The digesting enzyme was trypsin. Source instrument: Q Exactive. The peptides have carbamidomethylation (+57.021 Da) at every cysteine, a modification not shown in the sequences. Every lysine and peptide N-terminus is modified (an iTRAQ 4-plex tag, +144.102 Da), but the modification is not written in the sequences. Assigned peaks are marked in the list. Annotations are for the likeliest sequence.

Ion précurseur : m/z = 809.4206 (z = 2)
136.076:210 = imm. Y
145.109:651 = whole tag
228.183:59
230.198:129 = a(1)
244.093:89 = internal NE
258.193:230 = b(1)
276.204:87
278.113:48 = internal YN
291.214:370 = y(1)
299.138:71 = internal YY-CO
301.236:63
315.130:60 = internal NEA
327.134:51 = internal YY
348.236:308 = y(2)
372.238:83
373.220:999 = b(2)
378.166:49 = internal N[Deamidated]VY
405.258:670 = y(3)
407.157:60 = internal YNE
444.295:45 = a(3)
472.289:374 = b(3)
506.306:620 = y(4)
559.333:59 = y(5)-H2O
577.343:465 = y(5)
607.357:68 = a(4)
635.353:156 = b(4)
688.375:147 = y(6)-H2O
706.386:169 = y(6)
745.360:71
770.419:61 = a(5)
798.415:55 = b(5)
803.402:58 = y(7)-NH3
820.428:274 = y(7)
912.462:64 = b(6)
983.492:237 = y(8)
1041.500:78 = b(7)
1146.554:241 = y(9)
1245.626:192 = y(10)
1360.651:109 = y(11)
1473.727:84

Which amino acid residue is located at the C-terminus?
Lysine, i.e. K.

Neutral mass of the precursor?
The expression (m/z − 1.00728) × 2 evaluates to 1616.827 Da.

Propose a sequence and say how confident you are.
IN[Deamidated]VYYNEATGGK
Probability: 99%
Close rivals: none close

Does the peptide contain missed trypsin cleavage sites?
Count: 0.

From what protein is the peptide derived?
Tubulin beta-4B chain (Tubb4b, P68372), residues 47 to 58.

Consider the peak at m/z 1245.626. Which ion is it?
The peak at m/z 1245.626 is assigned to y(10), which represents the last 10 residues (VYYNEATGGK), charge 1+.